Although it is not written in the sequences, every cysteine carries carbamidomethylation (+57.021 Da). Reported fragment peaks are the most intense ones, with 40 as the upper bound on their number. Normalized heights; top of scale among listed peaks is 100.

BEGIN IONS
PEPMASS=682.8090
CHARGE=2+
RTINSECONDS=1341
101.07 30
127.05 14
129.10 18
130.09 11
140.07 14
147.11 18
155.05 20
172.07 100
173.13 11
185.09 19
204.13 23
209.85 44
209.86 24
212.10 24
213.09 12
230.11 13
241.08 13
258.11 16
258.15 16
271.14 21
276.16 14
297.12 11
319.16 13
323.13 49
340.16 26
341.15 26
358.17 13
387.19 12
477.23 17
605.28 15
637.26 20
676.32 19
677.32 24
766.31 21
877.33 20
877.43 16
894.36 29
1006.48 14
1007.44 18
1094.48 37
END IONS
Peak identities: y1 +K = 147.11, y2 +G = 204.13, y3 +D = 319.16, y5 +SA = 477.23, y6 +C = 637.26, y7 +E = 766.31, y8 +Q = 894.36, y9 +I = 1007.44, y10 +S = 1094.48, b2 +GN = 172.07, b3 +V = 271.14, b4 +S = 358.17, y1-H2O = 129.10, y1-NH3 = 130.09, y8-NH3 = 877.33, b2-NH3 = 155.05, b4-H2O = 340.16, b4-NH3 = 341.15, internal QE-CO = 230.11, internal QE = 258.11, imm Q = 101.07
Sequence: GNVSIQECSADGK (confidence 99%)
Modifications: only the fixed ones; Theoretical neutral mass: 1363.6038 Da; Error: -0.3 ppm; Bonds covered: 10 of 12

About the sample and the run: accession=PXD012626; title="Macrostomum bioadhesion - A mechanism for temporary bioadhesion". Sample: Macrostomum lignano. Recorded for this sample: strain: DV1; material: tail tissue; extract: deglycosylated. The proteins had been digested by trypsin. The instrument was Q Exactive, and the fragmentation method was HCD.